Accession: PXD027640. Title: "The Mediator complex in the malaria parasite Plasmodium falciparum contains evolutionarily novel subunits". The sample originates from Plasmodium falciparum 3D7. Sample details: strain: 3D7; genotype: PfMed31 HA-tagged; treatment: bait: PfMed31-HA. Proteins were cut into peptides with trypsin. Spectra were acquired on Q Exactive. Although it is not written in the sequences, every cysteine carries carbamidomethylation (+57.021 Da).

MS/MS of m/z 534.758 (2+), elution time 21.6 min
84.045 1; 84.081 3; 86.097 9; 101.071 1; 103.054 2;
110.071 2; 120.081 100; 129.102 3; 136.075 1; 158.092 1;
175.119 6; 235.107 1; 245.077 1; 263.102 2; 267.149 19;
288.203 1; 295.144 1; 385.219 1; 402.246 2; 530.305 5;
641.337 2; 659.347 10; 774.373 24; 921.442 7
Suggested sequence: FFDEQNLR, 0.99
Modifications: none
Chemical formula: C48H69N13O15
Calculated monoisotopic mass: 1067.5036 Da
Matched intensity: 95%
Cleavages seen: 7 of 7
Source protein: Ribosome biogenesis protein TSR1, putative (PF3D7_1451900, Q8IKV7)
Organism: Plasmodium falciparum
Neutral mass: 1067.501 Da
Marked peaks:
y1	175.119
y2	288.203
y3	402.246
y4	530.305
y5	659.347
y6	774.373
y7	921.442
b2	295.144
y1-NH3	158.092
y3-NH3	385.219
y5-H2O	641.337
a2	267.149
int. FD-CO	235.107
int. DE	245.077
int. FD	263.102
imm E-H2O	84.045
imm L/I	86.097
imm Q	101.071
imm F	120.081